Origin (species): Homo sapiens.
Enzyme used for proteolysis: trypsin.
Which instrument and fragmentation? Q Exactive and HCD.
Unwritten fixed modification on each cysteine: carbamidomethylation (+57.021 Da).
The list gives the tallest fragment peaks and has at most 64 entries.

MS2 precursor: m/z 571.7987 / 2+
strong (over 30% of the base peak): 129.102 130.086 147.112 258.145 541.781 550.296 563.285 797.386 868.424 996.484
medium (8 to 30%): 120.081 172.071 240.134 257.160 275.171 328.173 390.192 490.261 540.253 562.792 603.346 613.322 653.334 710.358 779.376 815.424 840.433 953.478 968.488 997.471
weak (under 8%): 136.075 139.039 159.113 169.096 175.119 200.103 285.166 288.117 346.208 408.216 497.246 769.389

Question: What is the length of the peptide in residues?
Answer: Number of residues: 10.

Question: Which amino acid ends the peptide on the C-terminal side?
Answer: Lysine, K.

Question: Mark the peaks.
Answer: {"129.102": "y1-18", "130.086": "y1-17", "147.112": "y1", "172.071": "b1", "200.103": "AQ internal", "257.160": "y2-18", "258.145": "y2-17", "275.171": "y2", "328.173": "b2", "346.208": "y3", "390.192": "b7-18^2", "408.216": "y8^2", "490.261": "y5", "540.253": "b4", "562.792": "precursor-18^2", "563.285": "precursor-17^2", "603.346": "y6", "653.334": "b5", "710.358": "b6", "769.389": "a7", "779.376": "b7-18", "797.386": "b7", "815.424": "y8", "840.433": "a8", "868.424": "b8", "968.488": "a9", "996.484": "b9"}

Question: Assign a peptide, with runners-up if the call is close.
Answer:
#1 (carb)-QRPDLGSAQK (prob. 0.90)